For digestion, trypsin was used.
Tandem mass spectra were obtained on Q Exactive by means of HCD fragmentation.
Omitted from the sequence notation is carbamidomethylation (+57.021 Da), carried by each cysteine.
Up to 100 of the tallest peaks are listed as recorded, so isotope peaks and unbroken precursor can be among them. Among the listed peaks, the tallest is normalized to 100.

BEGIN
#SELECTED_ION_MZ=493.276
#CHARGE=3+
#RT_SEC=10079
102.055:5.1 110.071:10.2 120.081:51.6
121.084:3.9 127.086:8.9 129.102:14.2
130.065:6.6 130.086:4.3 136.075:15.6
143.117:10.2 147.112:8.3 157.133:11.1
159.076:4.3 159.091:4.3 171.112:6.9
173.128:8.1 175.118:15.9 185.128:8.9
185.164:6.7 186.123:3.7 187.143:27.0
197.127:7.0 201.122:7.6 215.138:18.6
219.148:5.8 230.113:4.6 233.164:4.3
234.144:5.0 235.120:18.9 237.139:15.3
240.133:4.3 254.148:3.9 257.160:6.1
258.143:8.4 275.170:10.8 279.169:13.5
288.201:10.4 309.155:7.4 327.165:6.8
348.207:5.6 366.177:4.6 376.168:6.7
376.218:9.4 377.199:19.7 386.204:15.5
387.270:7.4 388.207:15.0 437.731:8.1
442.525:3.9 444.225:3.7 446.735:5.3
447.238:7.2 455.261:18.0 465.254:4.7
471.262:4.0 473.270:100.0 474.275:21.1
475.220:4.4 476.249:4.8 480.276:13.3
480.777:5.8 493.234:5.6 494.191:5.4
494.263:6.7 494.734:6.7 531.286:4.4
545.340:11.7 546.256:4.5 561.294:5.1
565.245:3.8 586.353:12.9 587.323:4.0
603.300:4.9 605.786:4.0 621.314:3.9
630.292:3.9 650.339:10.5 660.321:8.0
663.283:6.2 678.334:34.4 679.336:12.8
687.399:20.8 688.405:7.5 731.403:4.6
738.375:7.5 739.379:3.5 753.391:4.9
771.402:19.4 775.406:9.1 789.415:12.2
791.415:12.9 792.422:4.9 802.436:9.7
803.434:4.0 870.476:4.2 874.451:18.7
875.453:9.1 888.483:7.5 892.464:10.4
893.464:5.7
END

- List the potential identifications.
  PHISWGLTIPTQK (prob. 99%)

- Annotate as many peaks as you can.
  [(147.11, "y1"), (275.17, "y2"), (376.22, "y3"), (473.27, "y4"), (237.14, "y4^2"), (586.35, "y5"), (687.40, "y6"), (235.12, "b2"), (621.31, "b5"), (678.33, "b6"), (791.42, "b7"), (892.46, "b8"), (446.74, "b8^2"), (129.10, "y1-H2O"), (130.09, "y1-NH3"), (257.16, "y2-H2O"), (258.14, "y2-NH3"), (455.26, "y4-H2O"), (603.30, "b5-H2O"), (660.32, "b6-H2O"), (874.45, "b8-H2O"), (437.73, "b8-H2O^2"), (650.34, "a6"), (309.16, "PTQ-H2O internal"), (327.17, "PTQ internal"), (444.23, "ISWG internal"), (110.07, "imm. H"), (159.09, "imm. W"), (474.28, "y4 13C"), (679.34, "b6 13C"), (688.41, "y6 13C"), (792.42, "b7 13C"), (875.45, "b8-H2O 13C"), (893.46, "b8 13C")]

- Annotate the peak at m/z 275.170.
  m/z 275.170 corresponds to y2, i.e. the last 2 residues (QK), charge 1+.